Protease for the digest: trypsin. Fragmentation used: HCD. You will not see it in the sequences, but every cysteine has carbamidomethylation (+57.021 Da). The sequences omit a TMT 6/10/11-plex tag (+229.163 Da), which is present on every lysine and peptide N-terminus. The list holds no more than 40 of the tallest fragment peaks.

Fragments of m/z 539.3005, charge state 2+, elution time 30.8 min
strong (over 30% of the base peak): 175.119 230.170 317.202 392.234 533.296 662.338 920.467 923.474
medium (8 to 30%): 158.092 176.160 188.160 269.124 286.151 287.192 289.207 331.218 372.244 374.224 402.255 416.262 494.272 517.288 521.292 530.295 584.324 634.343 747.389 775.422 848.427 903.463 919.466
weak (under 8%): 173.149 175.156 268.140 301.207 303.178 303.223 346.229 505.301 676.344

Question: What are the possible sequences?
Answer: TAMELQR
Estimated confidence: almost certain

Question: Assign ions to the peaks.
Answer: 158.092: y1-NH3; 175.119: y1; 230.170: intact tag; 286.151: y2-NH3; 303.178: y2; 303.223: a1; 331.218: b1; 402.255: b2; 416.262: y3; 505.301: a3; 530.295: p-H2O++; 533.296: b3; 634.343: a4; 662.338: b4; 676.344: y5; 747.389: y6; 775.422: b5